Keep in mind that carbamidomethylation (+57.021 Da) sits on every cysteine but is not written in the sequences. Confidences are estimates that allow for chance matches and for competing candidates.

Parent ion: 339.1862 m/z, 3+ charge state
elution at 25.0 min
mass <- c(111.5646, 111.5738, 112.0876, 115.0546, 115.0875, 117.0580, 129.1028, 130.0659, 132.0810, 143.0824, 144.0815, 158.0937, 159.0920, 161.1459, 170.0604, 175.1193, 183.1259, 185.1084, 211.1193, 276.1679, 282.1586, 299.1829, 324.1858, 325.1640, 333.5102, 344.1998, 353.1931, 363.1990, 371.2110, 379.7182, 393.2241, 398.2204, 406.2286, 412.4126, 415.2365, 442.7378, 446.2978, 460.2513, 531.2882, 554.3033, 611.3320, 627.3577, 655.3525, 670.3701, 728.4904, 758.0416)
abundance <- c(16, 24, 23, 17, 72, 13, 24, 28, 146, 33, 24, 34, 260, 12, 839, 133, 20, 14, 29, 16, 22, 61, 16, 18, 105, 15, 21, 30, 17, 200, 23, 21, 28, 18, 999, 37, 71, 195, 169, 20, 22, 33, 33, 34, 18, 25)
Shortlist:
#1 WAARAPSTR (very high, 99%)
Share of listed intensity explained: 60%
Bond coverage: 8 of 8
Protein match: LEM domain-containing protein 1 (LEMD1, Q68G75)
Peak assignments: 175.1193 [y1+], 276.1679 [y2+], 363.1990 [y3+], 460.2513 [y4+], 531.2882 [y5+], 344.1998 [y6++], 379.7182 [y7++], 415.2365 [y8++], 158.0937 [y1-NH3+], 670.3701 [y6-NH3+], 406.2286 [y8-H2O++], 333.5102 [precursor-NH3+++], 115.0875 [internal-AA-CO], 143.0824 [internal-AA], 299.1829 [internal-AAR], 112.0876 [imm(R-NH3)], 159.0920 [imm(W)]

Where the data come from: Sample organism: Homo sapiens. Proteolytic enzyme: trypsin. MS/MS fragmentation: HCD.